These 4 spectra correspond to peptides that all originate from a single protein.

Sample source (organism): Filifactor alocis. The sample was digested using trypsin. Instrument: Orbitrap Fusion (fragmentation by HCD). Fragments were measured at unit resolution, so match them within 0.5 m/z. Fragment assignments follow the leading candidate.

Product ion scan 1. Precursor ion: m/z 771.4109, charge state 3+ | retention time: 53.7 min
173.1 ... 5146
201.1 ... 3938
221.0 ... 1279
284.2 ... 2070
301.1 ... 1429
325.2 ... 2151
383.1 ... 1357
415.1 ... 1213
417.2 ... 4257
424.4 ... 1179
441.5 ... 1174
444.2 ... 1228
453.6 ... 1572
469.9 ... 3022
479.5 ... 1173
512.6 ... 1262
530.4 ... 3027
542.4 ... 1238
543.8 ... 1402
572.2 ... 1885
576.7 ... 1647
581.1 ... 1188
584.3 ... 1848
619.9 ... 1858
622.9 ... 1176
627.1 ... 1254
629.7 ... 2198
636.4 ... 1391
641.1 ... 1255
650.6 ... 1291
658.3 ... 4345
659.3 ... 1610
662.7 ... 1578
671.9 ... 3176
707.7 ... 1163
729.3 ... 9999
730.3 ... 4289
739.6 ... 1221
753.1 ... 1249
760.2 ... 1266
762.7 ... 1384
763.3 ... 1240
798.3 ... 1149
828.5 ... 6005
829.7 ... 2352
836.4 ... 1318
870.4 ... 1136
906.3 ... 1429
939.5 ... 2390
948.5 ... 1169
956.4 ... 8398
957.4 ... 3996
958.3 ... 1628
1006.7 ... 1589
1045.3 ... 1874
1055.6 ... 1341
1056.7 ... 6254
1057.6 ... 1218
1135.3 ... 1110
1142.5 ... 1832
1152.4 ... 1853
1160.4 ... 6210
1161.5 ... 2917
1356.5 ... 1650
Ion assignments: 729.3 -> y6, 956.4 -> y8, 1056.7 -> y19++, 1160.4 -> b11, 828.5 -> y7, 173.1 -> a2, 658.3 -> y5, 730.3 -> y6 isotope, 417.2 -> y3, 957.4 -> y8 isotope, 201.1 -> b2, 530.4 -> y4, 1161.5 -> b11 isotope, 939.5 -> y8-NH3 or b18-H2O++, 829.7 -> y7 isotope, 629.7 -> b12++, 1152.4 -> y10, 1142.5 -> b11-H2O, 1356.5 -> b13, 576.7 -> y10++, 659.3 -> y5 isotope, 383.1 -> b4-H2O, 1055.6 -> y9, 581.1 -> b11++, 948.5 -> b18++, 798.3 -> b8-NH3
Best candidate: TVTVSAKQTEDPVQVAQLNQR 99%

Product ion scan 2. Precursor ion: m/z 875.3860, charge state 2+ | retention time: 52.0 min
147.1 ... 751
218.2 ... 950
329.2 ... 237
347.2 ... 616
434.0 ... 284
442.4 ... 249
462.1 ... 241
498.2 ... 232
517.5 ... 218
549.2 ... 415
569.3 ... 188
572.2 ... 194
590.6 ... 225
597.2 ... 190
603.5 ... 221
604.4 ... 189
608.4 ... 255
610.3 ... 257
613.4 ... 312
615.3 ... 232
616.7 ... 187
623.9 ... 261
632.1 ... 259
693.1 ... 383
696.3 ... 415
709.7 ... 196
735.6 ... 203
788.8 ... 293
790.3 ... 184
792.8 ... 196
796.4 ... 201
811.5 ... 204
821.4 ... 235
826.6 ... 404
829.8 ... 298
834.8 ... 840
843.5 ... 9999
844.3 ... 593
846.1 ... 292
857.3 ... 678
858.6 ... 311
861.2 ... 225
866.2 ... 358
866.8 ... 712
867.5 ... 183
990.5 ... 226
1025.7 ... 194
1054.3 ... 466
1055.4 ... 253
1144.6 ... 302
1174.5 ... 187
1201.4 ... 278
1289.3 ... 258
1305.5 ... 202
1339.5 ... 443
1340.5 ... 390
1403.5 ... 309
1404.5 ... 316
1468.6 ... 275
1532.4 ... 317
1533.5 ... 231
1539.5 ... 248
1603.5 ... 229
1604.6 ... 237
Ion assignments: 218.2 -> y2, 147.1 -> y1, 347.2 -> y3, 1054.3 -> b8, 696.3 -> y6, 549.2 -> y5, 1532.4 -> b12, 1404.5 -> b11 isotope, 1403.5 -> b11, 1201.4 -> b9, 1055.4 -> b8 isotope, 462.1 -> y4, 1604.6 -> b13 isotope, 329.2 -> y3-H2O, 1533.5 -> b12 isotope, 1603.5 -> b13, 796.4 -> b6
Best candidate: RM[+15.9949]SYLEEEFSDEAK 99%

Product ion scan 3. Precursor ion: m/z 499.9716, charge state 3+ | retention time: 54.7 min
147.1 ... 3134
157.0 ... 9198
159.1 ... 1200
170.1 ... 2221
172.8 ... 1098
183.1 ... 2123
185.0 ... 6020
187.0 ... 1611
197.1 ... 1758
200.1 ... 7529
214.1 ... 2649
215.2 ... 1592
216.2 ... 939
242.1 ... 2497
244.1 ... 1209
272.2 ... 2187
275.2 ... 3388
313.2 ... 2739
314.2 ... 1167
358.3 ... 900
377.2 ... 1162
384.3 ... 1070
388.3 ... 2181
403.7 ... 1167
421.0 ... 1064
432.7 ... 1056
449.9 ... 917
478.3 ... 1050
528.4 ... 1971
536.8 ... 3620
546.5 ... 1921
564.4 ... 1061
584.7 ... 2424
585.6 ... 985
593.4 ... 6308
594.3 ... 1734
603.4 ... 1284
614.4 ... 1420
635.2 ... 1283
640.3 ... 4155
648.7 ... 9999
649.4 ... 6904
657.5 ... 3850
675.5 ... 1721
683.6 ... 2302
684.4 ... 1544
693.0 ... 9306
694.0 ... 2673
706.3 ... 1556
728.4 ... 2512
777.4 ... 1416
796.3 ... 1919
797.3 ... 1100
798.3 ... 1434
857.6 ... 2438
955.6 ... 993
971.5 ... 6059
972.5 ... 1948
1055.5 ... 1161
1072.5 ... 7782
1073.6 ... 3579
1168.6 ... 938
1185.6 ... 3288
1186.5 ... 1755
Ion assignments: 693.0 -> y12++, 157.0 -> a2, 1072.5 -> y9, 593.4 -> y10++, 971.5 -> y8, 185.0 -> b2, 657.5 -> y11++, 536.8 -> y9++, 1073.6 -> y9 isotope, 275.2 -> y2, 1185.6 -> y10, 147.1 -> y1, 313.2 -> b3, 728.4 -> y6, 857.6 -> y7, 388.3 -> y3, 972.5 -> y8 isotope, 1186.5 -> y10 isotope, 614.4 -> y5, 603.4 -> b11-H2O++, 358.3 -> y9+++
Best candidate: IAQLTNENILLKK 99%

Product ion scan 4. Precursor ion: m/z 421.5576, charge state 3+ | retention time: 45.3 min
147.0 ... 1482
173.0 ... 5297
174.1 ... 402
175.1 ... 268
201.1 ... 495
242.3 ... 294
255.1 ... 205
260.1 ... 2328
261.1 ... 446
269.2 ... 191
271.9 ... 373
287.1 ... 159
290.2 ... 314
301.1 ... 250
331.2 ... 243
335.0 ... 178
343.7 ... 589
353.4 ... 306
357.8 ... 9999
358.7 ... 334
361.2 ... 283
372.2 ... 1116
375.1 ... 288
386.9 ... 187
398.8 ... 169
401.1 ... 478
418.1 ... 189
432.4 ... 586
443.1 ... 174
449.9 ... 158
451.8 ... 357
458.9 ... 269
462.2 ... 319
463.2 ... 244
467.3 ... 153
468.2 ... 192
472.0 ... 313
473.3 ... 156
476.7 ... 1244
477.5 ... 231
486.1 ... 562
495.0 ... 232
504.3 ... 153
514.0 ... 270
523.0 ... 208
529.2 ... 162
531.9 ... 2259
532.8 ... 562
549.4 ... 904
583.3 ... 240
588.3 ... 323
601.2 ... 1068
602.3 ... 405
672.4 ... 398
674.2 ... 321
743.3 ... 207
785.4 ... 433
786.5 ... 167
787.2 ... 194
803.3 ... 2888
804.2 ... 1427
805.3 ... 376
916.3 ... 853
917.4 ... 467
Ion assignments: 357.8 -> b6++, 173.0 -> a2, 260.1 -> y2, 531.9 -> y9++, 147.0 -> y1, 601.2 -> b5, 549.4 -> y5, 916.3 -> y8-NH3, 486.1 -> b4, 201.1 -> b2, 401.1 -> b7++, 917.4 -> y8-NH3 isotope, 602.3 -> b5 isotope, 588.3 -> y10++, 462.2 -> y4, 375.1 -> y3, 301.1 -> b5++
Best candidate: SLERDISSDLK 99%

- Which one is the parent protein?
  Copper amine oxidase-like N-terminal domain-containing protein (HMPREF0389_01489, D6GTQ0).

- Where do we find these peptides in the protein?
  TVTVSAKQTEDPVQVAQLNQR (85-105), IAQLTNENILLKK (106-118), SLERDISSDLK (159-169), RMSYLEEEFSDEAK (218-231).

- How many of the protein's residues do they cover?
  They account for 59 of the protein's 287 residues (21%).